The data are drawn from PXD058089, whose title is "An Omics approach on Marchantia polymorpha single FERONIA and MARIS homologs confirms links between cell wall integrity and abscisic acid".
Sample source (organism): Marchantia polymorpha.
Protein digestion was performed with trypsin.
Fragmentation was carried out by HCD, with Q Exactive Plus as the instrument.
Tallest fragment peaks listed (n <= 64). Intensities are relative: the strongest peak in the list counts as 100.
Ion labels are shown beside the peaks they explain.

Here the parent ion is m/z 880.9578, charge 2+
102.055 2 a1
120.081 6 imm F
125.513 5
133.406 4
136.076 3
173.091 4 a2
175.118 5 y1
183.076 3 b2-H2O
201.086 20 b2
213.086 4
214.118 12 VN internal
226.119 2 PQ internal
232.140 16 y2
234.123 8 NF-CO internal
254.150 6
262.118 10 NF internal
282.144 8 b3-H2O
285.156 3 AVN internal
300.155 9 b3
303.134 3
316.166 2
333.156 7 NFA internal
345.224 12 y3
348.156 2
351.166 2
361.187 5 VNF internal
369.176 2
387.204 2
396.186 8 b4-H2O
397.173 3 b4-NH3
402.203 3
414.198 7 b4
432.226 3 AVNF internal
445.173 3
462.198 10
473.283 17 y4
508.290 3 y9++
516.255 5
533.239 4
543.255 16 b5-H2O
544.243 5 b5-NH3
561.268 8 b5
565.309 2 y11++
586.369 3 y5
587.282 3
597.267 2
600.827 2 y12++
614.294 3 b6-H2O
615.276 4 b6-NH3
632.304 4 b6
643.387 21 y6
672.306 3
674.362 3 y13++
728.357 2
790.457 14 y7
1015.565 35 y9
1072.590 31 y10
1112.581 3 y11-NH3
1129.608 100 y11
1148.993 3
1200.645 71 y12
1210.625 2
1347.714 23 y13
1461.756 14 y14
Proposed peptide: EAVNFAGGPQFGIQLGR
Assignment confidence: high, 99%
Molecular formula: C79H121N23O23
Precursor mass error: +0.3 ppm
Bonds covered: 14 of 16
Organism: Marchantia polymorpha
Measured neutral mass: 1759.901 Da
Order not fixed by the main ion series: E1-A2, P9-Q10